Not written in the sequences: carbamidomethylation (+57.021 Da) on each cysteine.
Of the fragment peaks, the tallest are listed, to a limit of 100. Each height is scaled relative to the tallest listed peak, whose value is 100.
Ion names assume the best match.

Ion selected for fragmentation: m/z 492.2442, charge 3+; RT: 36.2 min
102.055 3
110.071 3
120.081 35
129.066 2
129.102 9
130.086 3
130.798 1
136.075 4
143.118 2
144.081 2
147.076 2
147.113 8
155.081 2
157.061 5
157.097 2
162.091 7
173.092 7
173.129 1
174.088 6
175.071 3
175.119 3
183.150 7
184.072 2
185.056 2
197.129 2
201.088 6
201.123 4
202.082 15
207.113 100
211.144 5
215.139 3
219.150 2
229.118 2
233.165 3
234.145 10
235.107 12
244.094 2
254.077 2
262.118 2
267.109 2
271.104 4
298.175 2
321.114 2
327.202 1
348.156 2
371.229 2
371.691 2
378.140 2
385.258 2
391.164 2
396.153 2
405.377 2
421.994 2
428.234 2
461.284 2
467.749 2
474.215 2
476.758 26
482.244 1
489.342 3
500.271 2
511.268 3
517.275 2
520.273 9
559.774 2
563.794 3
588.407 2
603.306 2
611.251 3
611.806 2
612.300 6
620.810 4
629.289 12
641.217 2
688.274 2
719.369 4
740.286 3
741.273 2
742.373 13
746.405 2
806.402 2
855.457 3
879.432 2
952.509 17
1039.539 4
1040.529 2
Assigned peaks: 147.113 y1; 234.145 y2; 629.289 y5; 742.373 y6; 371.691 y6++; 855.457 y7; 428.234 y7++; 952.509 y8; 476.758 y8++; 1039.539 y9; 520.273 y9++; 563.794 y10++; 620.810 y11++; 235.107 b2; 129.102 y1-H2O; 130.086 y1-NH3; 173.092 y3-H2O++; 474.215 y4-H2O; 467.749 y8-H2O++; 511.268 y9-H2O++; 611.806 y11-H2O++; 207.113 a2; 147.076 internal SS-CO; 157.061 internal SS-H2O; 174.088 internal NS-CO; 175.071 internal SS; 183.150 internal PI-CO; 184.072 internal NS-H2O; 202.082 internal NS; 211.144 internal PI; 262.118 internal FN; 267.109 internal HE; 298.175 internal SPI; 378.140 internal HEE-H2O; 396.153 internal HEE; 461.284 internal PILH; 719.369 internal PILHEE; 102.055 immonium E; 110.071 immonium H; 120.081 immonium F
Hits: {"SFNSSPILHEESK": "very high, 99%"}
Mods: none | Molecular formula: C64H99N17O23 | Matched intensity: 76% | Bonds covered: 9 of 12 | Source protein: Exodeoxyribonuclease 1 (EXO1, P39875) | Residues the ladder does not order: S1-F2, H9-E11

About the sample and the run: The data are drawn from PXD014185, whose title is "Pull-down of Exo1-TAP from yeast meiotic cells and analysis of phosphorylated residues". The analysed material came from Saccharomyces cerevisiae. Conditions of this sample: strain: VBD2070; material: meiotic cells; genotype: ndt80 deletion, Exo1-TAP, inducible CDC5; treatment: CDC5 induction; time: 8 h 15 min in meiosis (1 h 15 min after CDC5 induction); medium: sporulation medium; extract: Exo1-TAP pull-down, excised gel band. Protein digestion was performed with trypsin. Spectra were acquired by HCD fragmentation; the instrument was Q Exactive HF-X.